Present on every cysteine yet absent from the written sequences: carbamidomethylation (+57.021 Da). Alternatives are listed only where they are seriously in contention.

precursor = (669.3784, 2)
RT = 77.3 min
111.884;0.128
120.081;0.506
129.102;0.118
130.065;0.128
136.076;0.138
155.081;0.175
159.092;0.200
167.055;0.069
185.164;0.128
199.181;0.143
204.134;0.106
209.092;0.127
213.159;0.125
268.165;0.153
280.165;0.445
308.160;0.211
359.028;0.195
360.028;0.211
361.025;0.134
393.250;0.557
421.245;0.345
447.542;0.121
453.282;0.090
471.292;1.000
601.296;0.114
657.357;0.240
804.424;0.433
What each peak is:
- y2, 204.13
- y5, 471.29
- y7, 657.36
- y8, 804.42
- b2, 209.09
- b3, 308.16
- b4, 421.25
- y1-H2O, 129.10
- a3, 280.17
- a4, 393.25
- internal PG, 155.08
- internal VL-CO, 185.16
- internal VL, 213.16
- internal PGL, 268.17
- immonium F, 120.08
Proposed peptide: (-17.03)-QPVLIFGEPGLGK (confidence 0.99)
Molecular formula: C64H100N14O17; Protein's organism: Synechococcus elongatus; Measured neutral mass: 1336.742 Da

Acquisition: The analysed material came from Synechococcus elongatus PCC 7942 = FACHB-805. Conditions of this sample: strain: PCC 7942; material: isolated thylakoid membranes; genotype: wild type; medium: BG11; treatment: growth light (40 µmol photons m-2 s-1); time: 14 days. Enzymatic digestion was performed using trypsin. Mass spectrometer: Q Exactive.